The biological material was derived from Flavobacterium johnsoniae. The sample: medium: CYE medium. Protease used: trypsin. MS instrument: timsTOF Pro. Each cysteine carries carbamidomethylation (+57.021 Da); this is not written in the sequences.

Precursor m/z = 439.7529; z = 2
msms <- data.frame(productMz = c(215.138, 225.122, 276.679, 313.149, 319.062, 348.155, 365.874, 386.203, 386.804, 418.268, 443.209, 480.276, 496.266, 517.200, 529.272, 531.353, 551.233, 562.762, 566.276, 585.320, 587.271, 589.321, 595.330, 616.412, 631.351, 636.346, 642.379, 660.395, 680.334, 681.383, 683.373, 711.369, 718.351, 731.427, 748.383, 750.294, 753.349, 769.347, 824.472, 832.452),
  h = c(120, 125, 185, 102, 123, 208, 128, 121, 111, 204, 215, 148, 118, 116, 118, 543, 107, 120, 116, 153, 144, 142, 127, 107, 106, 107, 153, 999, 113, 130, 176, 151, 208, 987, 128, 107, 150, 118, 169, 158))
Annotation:
ion	m/z
y6+	660.395
y7+	731.427
y5+	531.353
b3+	348.155
y4+	418.268
y6-H2O+	642.379
internal-IT	215.138
b6+	631.351
Candidate: FAEIGITK (almost certain)
PTMs: none; Molecular formula: C41H67N9O12; Calculated monoisotopic mass: 877.4909 Da; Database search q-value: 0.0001; Stretches of unproven order: G5-I6, T7-K8